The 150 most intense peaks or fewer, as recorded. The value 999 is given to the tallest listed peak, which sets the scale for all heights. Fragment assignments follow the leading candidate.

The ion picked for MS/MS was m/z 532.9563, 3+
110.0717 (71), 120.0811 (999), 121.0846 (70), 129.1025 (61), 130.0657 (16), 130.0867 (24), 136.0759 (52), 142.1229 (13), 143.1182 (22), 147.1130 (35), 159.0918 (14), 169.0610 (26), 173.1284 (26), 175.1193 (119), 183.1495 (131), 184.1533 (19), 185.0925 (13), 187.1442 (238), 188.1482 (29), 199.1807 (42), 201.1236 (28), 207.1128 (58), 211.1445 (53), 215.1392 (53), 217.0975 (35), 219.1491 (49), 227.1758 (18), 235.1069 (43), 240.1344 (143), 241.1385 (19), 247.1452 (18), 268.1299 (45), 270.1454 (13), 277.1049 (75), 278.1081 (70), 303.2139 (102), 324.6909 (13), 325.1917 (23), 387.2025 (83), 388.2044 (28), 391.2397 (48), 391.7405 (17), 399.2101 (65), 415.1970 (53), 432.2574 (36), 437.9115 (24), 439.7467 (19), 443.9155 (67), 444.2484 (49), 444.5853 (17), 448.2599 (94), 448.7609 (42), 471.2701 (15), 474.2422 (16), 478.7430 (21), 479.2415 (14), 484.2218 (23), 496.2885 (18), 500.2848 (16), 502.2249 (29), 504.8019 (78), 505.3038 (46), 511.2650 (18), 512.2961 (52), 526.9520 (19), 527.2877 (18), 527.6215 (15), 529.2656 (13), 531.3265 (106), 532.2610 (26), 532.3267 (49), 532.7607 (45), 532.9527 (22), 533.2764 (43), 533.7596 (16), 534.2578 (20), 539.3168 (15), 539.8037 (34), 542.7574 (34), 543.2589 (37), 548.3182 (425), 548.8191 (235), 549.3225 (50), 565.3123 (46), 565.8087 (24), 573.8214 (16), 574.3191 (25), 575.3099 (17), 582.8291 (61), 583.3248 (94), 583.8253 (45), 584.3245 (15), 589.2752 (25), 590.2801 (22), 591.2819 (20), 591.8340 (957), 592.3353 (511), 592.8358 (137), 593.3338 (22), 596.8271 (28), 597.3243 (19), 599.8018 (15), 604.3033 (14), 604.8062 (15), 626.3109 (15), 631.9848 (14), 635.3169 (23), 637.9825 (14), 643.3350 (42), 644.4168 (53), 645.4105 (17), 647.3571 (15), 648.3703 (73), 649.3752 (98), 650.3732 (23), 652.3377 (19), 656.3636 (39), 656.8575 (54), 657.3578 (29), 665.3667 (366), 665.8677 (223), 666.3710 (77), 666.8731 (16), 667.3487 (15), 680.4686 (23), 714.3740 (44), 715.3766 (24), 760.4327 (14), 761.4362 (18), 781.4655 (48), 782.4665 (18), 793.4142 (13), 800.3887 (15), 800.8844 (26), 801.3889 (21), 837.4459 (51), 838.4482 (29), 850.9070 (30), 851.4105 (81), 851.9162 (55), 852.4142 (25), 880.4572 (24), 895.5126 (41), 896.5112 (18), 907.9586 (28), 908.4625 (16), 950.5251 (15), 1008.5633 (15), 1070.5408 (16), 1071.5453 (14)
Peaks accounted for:
m/z 175.12: y1 +R
m/z 303.21: y2 +K
m/z 432.26: y3 +E
m/z 531.33: y4 +V
m/z 781.47: y6 +HI
m/z 391.24: y6^2
m/z 895.51: y7 +N
m/z 448.26: y7^2
m/z 504.80: y8^2 +L
m/z 548.32: y9^2 +S
m/z 591.83: y10^2 +S
m/z 665.37: y11^2 +F
m/z 443.92: y11^3
m/z 169.06: b2 +(pyro)-QG
m/z 268.13: b3 +V
m/z 415.20: b4 +F
m/z 439.75: y7-17^2
m/z 496.29: y8-17^2
m/z 539.32: y9-18^2
m/z 539.80: y9-17^2
m/z 582.83: y10-18^2
m/z 583.32: y10-17^2
m/z 656.36: y11-18^2
m/z 656.86: y11-17^2
m/z 484.22: b5-18
m/z 240.13: a3
m/z 387.20: a4
m/z 526.95: p-18^3
m/z 532.95: p^3
m/z 173.13: SL-28 internal
m/z 201.12: SL internal
m/z 207.11: FS-28 internal
m/z 217.10: FS-18 internal
m/z 219.15: VF-28 internal
m/z 235.11: FS internal
m/z 247.15: VF internal
m/z 110.07: imm(H)
m/z 120.08: imm(F)
m/z 121.08: imm(F) 13C
m/z 241.14: a3 13C
m/z 388.20: a4 13C
m/z 391.74: y6^2 13C
m/z 444.25: y11^3 13C
m/z 444.59: y11^3 13C2
m/z 448.76: y7^2 13C
m/z 505.30: y8^2 13C
m/z 527.29: p-18^3 13C
m/z 527.62: p-18^3 13C2
m/z 532.33: y4 13C
m/z 548.82: y9^2 13C
m/z 549.32: y9^2 13C2
m/z 583.83: y10-17^2 13C
m/z 584.32: y10-17^2 13C2
m/z 592.34: y10^2 13C
m/z 592.84: y10^2 13C2
m/z 593.33: y10^2 13C3
m/z 657.36: y11-17^2 13C
m/z 665.87: y11^2 13C
m/z 666.37: y11^2 13C2
m/z 666.87: y11^2 13C3
m/z 782.47: y6 13C
m/z 896.51: y7 13C
Peptide call: (pyro)-QGVFSSLNHIVEKR (99%)
Modifications: cyclisation to pyroglutamate on the N-terminus; Chemical formula: C71H113N21O21; Theoretical neutral mass: 1595.8420 Da; Share of listed intensity explained: 69%; Bond coverage: 11 of 13; Taxon: Homo sapiens; Stretches of unproven order: Q1-G2, H9-I10

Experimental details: The sample was sourced from Homo sapiens. Sample conditions: material: glioblastoma cell line cells. The technique used to fragment the peptides was HCD.